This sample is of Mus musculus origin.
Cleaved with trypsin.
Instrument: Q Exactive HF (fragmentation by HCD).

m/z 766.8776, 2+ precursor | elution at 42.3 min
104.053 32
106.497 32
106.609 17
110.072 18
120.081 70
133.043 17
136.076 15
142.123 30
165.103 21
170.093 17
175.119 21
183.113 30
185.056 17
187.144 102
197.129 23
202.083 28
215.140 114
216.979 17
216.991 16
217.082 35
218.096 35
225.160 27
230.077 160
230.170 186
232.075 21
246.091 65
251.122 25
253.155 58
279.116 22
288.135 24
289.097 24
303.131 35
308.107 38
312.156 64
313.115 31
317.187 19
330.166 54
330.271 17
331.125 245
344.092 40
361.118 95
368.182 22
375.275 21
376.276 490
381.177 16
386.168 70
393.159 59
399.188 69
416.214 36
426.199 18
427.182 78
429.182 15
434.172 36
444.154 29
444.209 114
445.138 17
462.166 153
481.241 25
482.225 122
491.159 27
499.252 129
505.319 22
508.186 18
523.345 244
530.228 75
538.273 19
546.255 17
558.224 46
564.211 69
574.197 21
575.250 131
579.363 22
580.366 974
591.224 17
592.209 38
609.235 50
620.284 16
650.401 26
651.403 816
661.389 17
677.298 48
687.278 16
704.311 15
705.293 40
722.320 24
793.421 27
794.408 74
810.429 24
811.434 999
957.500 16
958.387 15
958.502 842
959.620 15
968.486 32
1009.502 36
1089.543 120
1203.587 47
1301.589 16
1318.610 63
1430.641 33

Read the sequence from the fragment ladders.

A precursor at m/z 766.8776 with charge 2+ means a neutral mass of 1531.741 Da.

y series, read from the C-terminus, starting from water plus a proton (19.018):
y1 376.276: +357.258 = K(+229.16)
y2 523.345: +147.069 = F
y3 580.366: +57.021 = G
y4 651.403: +71.037 = A
y5 811.434: +160.031 = C(+57.02)
y6 958.502: +147.068 = F
y7 1089.543: +131.041 = M
y8 1203.587: +114.044 = N
y9 1318.610: +115.023 = D
Remainder from the last y ion to MH+: 214.14 = a gap that fits L/I + T (order open)

From the N-terminus, the b series, with one proton (1.007) as its origin:
b2 215.140: +214.133 = a gap that fits L/I + T (order open)
b3 330.166: +115.026 = D
b4 444.209: +114.043 = N
b5 575.250: +131.041 = M
b6 722.320: +147.070 = F

That gives <214.133>DNMFC[Carbamidomethyl]AGFK[TMT6plex]; these steps do not settle the rest.

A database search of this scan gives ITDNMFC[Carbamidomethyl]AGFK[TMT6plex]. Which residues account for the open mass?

IT weighs 214.132, for the gap of 214.133.
Total: 1531.737 Da calculated, 1531.741 Da from the precursor.

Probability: 99%
Explained peaks: y5 811.434 | y3 580.366 | y6 958.502 | y4 651.403 | y1 376.276 | int. TDN 331.125 | y2 523.345 | whole tag 230.170 | int. DN 230.077 | int. TDNM 462.166 | b5 575.250 | y7 1089.543 | b4 444.209 | b2 215.140 | a2 187.144 | int. DNM 361.118 | b4-NH3 427.182 | y5-NH3 794.408 | immonium F 120.081 | int. NM 246.091 | b3-H2O 312.156 | y9 1318.610 | int. NMF 393.159 | b3 330.166 | y8 1203.587 | b5-NH3 558.224 | b6-NH3 705.293 | int. FC[Carbamidomethyl] 308.107 | a4 416.214 | int. TD 217.082 | int. NM-CO 218.096 | immonium M 104.053 | int. TDN-H2O 313.115 | int. DN-CO 202.083 | int. MF-CO 251.122 | b6 722.320 | int. C[Carbamidomethyl]AG 289.097 | b2-H2O 197.129 | int. MF 279.116 | int. C[Carbamidomethyl]A 232.075 | b4-H2O 426.199 | int. DNMF 508.186 | immonium C(cam) 133.043 | y9-NH3 1301.589 | b6-H2O 704.311